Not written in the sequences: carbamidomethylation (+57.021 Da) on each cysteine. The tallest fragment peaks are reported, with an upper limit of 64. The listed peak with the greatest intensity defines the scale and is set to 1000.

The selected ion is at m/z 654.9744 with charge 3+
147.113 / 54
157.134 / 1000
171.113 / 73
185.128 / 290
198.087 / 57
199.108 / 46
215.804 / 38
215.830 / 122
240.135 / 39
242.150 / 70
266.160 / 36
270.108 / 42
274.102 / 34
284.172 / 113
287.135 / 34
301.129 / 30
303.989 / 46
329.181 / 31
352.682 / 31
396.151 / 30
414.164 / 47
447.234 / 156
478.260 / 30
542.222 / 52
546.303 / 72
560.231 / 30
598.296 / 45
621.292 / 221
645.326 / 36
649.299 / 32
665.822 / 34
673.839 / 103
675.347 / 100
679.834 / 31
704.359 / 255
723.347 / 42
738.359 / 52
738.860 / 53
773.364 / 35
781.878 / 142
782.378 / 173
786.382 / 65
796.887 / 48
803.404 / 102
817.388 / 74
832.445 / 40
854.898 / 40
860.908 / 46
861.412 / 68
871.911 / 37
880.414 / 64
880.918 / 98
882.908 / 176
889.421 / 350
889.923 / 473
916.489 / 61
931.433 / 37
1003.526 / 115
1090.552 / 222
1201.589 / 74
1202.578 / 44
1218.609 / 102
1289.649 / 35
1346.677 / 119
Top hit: TPGDFSYAYEKPETTTR
Estimated probability: 0.90
Chemical formula: C87H127N21O31; Theoretical neutral mass: 1961.9007 Da; Error: +0.3 ppm; Backbone bonds with an ion: 9 of 16; Protein match: Microtubule associated protein 1B (MAP1B, A0A3Q1MTY6); Location: 1859-1875; Species: Bos taurus; Neutral mass: 1961.901 Da; Order not fixed by the main ion series: G3-D4, A8-E10, P12-E13, T14-R17
Fragment assignments:
a2+	171.113
b2+	199.108
y6++	352.682
y4+	478.260
y10++	598.296
y16+++	621.292
parent-NH3+++	649.299
y11++	679.834
y6+	704.359
y12++	723.347
y13++	796.887
y7+	832.445
y15++	882.908
y16++	931.433
Likely co-fragmented peptide: AIGSASEGAQSSLQEVYHK/3 at m/z 654.66, with y1+ 147.113, b2+ 185.128, b3+ 242.150, y2+ 284.172, b4+ 329.181, y3+ 447.234, y4+ 546.303, y5+ 675.347, y6+ 803.404, y7+ 916.489, y8+ 1003.526, y9+ 1090.552, y10+ 1218.609, y11+ 1289.649, y12+ 1346.677

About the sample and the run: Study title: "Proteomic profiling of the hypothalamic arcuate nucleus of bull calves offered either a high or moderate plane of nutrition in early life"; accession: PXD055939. The material is from Bos taurus. Cleaved with trypsin. How were the spectra acquired? On Q Exactive HF, using HCD.